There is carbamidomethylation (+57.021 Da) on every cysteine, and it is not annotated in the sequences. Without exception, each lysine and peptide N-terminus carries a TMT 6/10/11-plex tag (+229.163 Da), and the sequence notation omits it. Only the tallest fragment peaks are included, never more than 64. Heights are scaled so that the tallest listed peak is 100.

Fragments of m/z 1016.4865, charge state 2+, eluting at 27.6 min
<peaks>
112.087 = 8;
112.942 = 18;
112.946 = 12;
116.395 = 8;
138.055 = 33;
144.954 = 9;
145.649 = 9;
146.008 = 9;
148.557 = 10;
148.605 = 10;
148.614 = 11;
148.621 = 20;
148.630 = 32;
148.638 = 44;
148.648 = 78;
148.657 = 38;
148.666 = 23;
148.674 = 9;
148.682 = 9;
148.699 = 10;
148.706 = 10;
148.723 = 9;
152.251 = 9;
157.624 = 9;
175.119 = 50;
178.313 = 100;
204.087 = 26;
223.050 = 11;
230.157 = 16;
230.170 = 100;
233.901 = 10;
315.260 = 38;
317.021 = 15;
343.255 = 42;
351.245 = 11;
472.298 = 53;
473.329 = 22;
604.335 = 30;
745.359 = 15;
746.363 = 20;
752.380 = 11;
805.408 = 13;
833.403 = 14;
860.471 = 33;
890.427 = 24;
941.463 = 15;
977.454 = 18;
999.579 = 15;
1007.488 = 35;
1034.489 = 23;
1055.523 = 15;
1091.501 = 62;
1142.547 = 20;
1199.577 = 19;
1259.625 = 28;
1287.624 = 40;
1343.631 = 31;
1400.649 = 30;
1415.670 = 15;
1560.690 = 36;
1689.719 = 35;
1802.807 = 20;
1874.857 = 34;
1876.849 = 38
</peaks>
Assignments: 175.119 (y1), 745.359 (y6), 1055.523 (y10), 1142.547 (y11), 1199.577 (y12), 1343.631 (y14), 1400.649 (y15), 1560.690 (y16), 1689.719 (y17), 343.255 (b1), 472.298 (b2), 746.363 (b5), 833.403 (b6), 890.427 (b7), 977.454 (b8), 1034.489 (b9), 1091.501 (b10), 1287.624 (b12), 1415.670 (b13), 315.260 (a1), 604.335 (a3), 805.408 (a6), 1259.625 (a12), 1007.488 (parent-H2O++), 112.087 (imm(R-NH3)), 230.170 (whole tag)
Interpretation: LECGGSGSGGPVQQQGER (0.99)
PTMs: only the fixed ones; Molecular formula: C78[13C]4H135N26[15N]O31S; Theoretical neutral mass: 2030.9643 Da; Bond coverage: 13 of 17

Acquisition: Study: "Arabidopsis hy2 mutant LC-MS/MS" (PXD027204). Species of origin: Arabidopsis thaliana. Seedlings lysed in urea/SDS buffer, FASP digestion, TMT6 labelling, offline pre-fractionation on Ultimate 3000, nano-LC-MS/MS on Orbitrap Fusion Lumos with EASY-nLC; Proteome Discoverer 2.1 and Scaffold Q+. The protease here was trypsin. These are HCD spectra acquired on Orbitrap Fusion Lumos.